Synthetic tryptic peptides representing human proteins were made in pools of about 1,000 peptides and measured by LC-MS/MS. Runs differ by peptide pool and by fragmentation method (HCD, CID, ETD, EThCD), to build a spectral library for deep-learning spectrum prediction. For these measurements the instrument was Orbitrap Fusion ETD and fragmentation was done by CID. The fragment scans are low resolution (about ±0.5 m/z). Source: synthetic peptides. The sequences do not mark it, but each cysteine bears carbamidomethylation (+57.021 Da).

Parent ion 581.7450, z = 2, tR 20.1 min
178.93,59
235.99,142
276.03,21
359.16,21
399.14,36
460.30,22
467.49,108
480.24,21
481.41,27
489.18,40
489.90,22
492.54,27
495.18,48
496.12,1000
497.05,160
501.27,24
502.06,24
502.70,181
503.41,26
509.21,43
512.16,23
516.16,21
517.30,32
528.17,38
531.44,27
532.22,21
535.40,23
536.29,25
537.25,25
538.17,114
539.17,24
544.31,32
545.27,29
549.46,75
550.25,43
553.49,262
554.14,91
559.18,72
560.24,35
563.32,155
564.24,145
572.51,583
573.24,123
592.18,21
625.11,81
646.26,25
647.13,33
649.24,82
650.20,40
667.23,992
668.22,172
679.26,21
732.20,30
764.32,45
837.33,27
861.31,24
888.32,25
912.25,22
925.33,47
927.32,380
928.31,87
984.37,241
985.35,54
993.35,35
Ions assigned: 178.93: y1; 235.99: y2; 399.14: y3; 496.12: y4; 625.11: y5; 912.25: y8; 538.17: b5; 667.23: b6; 764.32: b7; 927.32: b8; 984.37: b9; 649.24: b6-H2O; 572.51: precursor-H2O++; 497.05: y4 13C; 539.17: b5 13C; 650.20: b6-H2O 13C; 668.22: b6 13C; 928.31: b8 13C; 985.35: b9 13C
Match: IHTDAEPYGC
Estimated confidence: confident
Theoretical neutral mass: 1161.4761 Da
Mass error: -0.5 ppm
Cleavages seen: 6 of 9
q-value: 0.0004
Observed mass: 1161.475 Da
Peptide ends: one end was not made by the enzyme
Residues whose order the peaks leave open: I1-H2, T3-A5